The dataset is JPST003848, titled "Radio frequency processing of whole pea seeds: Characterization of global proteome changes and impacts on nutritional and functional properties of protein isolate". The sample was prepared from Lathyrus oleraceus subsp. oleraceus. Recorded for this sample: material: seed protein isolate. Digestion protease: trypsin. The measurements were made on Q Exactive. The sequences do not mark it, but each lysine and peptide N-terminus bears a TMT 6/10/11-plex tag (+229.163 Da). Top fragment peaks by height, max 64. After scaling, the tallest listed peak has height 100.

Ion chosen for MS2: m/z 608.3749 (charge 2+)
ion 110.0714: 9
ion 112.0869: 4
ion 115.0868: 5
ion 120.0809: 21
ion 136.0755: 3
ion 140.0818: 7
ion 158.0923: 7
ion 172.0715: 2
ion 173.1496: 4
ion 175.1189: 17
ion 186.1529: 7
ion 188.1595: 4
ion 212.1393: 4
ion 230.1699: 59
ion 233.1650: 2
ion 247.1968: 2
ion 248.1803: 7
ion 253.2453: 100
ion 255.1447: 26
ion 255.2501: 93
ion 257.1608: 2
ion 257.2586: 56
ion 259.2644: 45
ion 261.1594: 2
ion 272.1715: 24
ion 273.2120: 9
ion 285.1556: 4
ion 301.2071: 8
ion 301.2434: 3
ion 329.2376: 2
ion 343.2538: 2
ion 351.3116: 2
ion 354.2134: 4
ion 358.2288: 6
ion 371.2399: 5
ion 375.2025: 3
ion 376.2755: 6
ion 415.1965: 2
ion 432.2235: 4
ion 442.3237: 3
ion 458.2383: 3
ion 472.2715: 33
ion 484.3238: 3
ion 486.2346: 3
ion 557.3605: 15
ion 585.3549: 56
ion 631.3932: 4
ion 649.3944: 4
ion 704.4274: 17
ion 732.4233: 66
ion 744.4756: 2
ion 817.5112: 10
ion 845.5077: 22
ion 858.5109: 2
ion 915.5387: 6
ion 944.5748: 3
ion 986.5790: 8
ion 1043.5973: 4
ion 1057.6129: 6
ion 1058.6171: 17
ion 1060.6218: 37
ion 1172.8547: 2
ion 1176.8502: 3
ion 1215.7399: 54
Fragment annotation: 175.1189 y1, 272.1715 y2, 371.2399 y3, 484.3238 y4, 631.3932 y5, 744.4756 y6, 858.5109 y7, 915.5387 y8, 301.2071 b1, 358.2288 b2, 472.2715 b3, 585.3549 b4, 732.4233 b5, 845.5077 b6, 944.5748 b7, 158.0923 y1-NH3, 255.1447 y2-NH3, 354.2134 y3-NH3, 273.2120 a1, 557.3605 a4, 704.4274 a5, 817.5112 a6, 1215.7399 p, 285.1556 int(GNL), 375.2025 int(NLF), 432.2235 int(GNLF), 112.0869 immonium R-NH3, 120.0809 immonium F, 230.1699 cleaved tag
Ranked matches:
1. AGNLFIVPR (99%)
Modifications: only the fixed ones; Calculated mass: 1214.7338 Da; Backbone bonds with an ion: 8 of 8; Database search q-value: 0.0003; Protein match: Cupin type-1 domain-containing protein (KIW84_076011, A0A9D5A2S6); Protein's organism: Pisum sativum; Observed mass: 1214.735 Da; Residues the ladder does not order: none